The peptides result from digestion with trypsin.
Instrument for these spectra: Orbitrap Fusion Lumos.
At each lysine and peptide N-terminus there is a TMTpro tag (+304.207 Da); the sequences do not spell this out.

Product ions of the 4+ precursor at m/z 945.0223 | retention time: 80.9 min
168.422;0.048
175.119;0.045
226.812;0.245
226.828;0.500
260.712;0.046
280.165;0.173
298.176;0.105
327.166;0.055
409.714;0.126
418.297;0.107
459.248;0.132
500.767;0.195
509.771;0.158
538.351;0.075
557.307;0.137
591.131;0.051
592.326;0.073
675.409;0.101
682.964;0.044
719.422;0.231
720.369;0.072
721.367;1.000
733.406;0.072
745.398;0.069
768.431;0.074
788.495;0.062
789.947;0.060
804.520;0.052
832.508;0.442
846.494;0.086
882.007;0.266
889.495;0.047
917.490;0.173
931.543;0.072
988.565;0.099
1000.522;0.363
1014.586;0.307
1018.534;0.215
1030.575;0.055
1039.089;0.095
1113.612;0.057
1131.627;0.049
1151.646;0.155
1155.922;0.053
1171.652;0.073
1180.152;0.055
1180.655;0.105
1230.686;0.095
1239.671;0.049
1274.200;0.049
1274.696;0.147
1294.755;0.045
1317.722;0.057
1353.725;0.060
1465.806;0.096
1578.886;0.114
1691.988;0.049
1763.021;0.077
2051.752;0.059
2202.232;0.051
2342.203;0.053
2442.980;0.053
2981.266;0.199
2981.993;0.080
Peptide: ESAEPVTIVSTGPQTNVALLLNSHPELHSK, 0.99
PTMs: only the fixed ones; Chemical formula: C154[13C]14H276N40[15N]4O53; Precursor error: -0.1 ppm; Bond coverage: 20 of 29; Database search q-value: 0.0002
Assignments: 280.165 [internal PVT-H2O] | 298.176 [internal PVT] | 327.166 [internal PQT] | 538.351 [y2] | 592.326 [b3] | 675.409 [y3] | 721.367 [b4] | 733.406 [y10^2] | 788.495 [y4] | 789.947 [y11^2] | 846.494 [y12^2] | 882.007 [y13^2] | 889.495 [a6] | 917.490 [b6] | 931.543 [y14^2] | 988.565 [y15^2] | 1000.522 [b7-H2O] | 1014.586 [y6] | 1018.534 [b7] | 1030.575 [y16-NH3^2] | 1039.089 [y16^2] | 1113.612 [b8-H2O] | 1131.627 [b8] | 1151.646 [y7] | 1171.652 [y19-NH3^2] | 1180.152 [y19^2] | 1180.655 [y19^2 isotope] | 1230.686 [b9] | 1274.200 [y21^2] | 1317.722 [b10] | 1465.806 [y10] | 1578.886 [y11] | 1691.988 [y12] | 1763.021 [y13]